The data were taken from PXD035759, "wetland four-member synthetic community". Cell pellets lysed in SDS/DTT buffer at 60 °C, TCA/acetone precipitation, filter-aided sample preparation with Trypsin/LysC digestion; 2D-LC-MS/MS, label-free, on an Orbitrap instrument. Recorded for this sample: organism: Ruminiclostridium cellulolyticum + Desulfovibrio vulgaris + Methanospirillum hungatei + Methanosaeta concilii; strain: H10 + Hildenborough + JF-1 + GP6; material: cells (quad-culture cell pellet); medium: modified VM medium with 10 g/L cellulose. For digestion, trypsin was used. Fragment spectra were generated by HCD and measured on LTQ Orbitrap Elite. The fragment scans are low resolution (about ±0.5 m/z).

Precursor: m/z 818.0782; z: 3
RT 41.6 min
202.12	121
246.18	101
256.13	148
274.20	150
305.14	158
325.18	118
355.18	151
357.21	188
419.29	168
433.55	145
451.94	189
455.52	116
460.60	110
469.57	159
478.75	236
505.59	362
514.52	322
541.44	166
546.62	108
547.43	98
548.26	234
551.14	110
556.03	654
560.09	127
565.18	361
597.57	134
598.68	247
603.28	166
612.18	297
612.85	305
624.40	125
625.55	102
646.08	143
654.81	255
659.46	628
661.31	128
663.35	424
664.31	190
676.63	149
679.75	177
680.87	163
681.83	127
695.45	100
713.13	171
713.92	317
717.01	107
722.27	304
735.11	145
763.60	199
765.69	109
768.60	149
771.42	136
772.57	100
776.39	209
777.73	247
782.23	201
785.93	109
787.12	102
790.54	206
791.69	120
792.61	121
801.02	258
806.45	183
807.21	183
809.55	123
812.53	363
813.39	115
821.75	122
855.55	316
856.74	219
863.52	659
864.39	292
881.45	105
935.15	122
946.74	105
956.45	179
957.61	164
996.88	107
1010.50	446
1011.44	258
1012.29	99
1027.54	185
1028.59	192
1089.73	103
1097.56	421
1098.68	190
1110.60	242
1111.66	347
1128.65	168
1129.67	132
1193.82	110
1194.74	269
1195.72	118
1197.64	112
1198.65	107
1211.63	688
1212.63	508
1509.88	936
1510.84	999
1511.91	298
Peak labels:
y3	305.14
y4	419.29
b11²⁺	514.52
y5	548.26
b12-H2O²⁺	556.03
b12²⁺	565.18
b7	659.46
y6	663.35
y6+i	664.31
b15²⁺	722.27
y7	776.39
precursor-H2O³⁺	812.53
b9	855.55
b9+i	856.74
y8	863.52
y8+i	864.39
y9	1010.50
y9+i	1011.44
b11	1027.54
y10	1097.56
y10+i	1098.68
b12-H2O	1110.60
b12	1128.65
b12+i	1129.67
y11	1211.63
y11+i	1212.63
Likeliest peptide: DSTGAKVPVTATLNSFSIDENTGK, probability 99%
Precursor mass error: -0.1 ppm
Share of listed intensity explained: 39%
Cleavages seen: 13 of 23
Residues whose order the peaks leave open: D1-V7, P8-V9, T10-A11, T22-K24